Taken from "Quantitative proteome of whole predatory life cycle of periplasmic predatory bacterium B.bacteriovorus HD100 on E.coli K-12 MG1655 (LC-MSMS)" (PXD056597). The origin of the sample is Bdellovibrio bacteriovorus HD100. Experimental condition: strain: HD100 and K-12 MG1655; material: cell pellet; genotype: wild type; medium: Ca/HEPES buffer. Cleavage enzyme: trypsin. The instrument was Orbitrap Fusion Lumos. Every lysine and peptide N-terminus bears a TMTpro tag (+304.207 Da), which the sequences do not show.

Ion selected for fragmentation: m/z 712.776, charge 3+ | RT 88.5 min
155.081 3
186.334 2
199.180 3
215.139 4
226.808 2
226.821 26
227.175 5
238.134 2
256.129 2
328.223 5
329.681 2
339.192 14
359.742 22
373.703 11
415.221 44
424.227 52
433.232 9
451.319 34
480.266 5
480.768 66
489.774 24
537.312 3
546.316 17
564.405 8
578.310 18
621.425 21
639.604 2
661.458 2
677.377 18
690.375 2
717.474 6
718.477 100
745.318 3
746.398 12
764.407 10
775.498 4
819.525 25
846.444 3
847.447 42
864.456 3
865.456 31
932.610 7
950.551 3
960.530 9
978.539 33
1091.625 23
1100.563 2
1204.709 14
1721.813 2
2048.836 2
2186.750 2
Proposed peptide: DTGVSTLLLITPGIK
Confidence: confident, 99%
Formula: C85[13C]14H172N18[15N]4O28
Calculated mass: 2135.3063 Da
Intensity explained: 59%
Bond coverage: 12 of 14
Precursor neutral mass: 2135.306 Da
Stretches of unproven order: D1-G3
Ion assignments: 718.477 = y4+, 847.447 = b6-H2O+, 451.319 = y1+, 978.539 = b7+, 865.456 = b6+, 819.525 = y5+, 1091.625 = b8+, 359.742 = y4++, 621.425 = y3+, 578.310 = b3+, 677.377 = b4+, 1204.709 = b9+, 746.398 = b5-H2O+, 764.407 = b5+, 960.530 = b7-H2O+, 564.405 = y2+, 932.610 = y6+, 227.175 = LL internal, 328.223 = TLL internal, 215.139 = TL internal, 199.180 = LL-CO internal, 155.081 = PG internal, 950.551 = a7+, 256.129 = TPG internal